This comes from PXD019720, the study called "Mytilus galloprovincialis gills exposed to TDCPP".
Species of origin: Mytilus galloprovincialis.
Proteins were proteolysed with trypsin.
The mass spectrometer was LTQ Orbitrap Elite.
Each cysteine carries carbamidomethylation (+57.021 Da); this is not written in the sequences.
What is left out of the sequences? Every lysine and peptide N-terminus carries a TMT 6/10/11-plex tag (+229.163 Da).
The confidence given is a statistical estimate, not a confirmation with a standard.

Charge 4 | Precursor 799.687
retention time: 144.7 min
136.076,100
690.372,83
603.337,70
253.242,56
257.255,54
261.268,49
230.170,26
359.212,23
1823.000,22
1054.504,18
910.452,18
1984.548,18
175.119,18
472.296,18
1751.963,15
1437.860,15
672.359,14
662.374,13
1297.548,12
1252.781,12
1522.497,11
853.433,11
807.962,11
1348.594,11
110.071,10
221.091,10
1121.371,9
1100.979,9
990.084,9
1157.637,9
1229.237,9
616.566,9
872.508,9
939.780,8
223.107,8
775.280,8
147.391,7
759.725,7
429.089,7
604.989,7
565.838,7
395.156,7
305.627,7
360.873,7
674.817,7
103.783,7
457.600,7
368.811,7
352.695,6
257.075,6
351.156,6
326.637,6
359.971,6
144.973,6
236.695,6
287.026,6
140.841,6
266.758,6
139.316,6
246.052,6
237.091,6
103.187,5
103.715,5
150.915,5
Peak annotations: 175.119 -> y1 +R, 990.084 -> y14^2, 359.212 -> b1 +E, 472.296 -> b2 +I, 603.337 -> b3 +M, 690.372 -> b4 +S, 853.433 -> b5 +Y, 910.452 -> b6 +G, 1054.504 -> b8 +SG, 672.359 -> b4-H2O, 662.374 -> a4, 221.091 -> int(YG), 395.156 -> int(SYGS), 136.076 -> immonium Y, 230.170 -> intact tag
Best match: EIMSYGSGYGGNSLLGKKCFALR (90%)
PTMs: only the fixed ones; Formula: C134[13C]12H234N33[15N]3O39S2; Calculated monoisotopic mass: 3194.7189 Da; Backbone bonds with an ion: 9 of 22; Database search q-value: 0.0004; Species: Mytilus galloprovincialis; Neutral mass: 3194.719 Da